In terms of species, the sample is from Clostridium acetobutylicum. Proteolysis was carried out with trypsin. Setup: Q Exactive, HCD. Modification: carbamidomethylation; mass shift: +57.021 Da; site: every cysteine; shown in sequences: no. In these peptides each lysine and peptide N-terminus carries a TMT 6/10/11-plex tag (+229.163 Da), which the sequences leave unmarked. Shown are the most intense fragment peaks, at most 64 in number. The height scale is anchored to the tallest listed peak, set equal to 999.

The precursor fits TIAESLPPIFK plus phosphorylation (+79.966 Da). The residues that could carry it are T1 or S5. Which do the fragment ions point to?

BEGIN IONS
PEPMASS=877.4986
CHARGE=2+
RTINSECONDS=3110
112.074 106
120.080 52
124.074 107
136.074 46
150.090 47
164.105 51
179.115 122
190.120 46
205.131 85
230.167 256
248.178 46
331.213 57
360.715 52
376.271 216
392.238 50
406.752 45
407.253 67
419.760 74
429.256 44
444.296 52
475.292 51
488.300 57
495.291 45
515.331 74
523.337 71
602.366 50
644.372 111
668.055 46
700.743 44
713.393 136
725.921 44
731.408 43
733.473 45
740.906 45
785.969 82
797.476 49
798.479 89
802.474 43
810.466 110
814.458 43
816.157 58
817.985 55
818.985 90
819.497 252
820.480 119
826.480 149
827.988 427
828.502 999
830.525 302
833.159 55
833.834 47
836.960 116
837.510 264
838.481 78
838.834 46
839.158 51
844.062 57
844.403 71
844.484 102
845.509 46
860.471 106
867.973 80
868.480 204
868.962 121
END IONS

Site assignment: S5 (TIAES(ph)LPPIFK). Ion(s) b1 at 331.213, b3 at 515.331 and b4 at 644.372: match for S5, no match for T1.

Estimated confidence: almost certain, 99%
Annotated peaks:
mz,ion
120.080,F immonium
230.167,whole tag
331.213,b1
376.271,y1
407.253,y5-NH3²⁺
444.296,b2
515.331,b3
523.337,y2
644.372,b4
713.393,b5-H3PO4
733.473,y4
826.480,b6-H3PO4
828.502,p-H3PO4²⁺
830.525,y5
868.480,p-H2O²⁺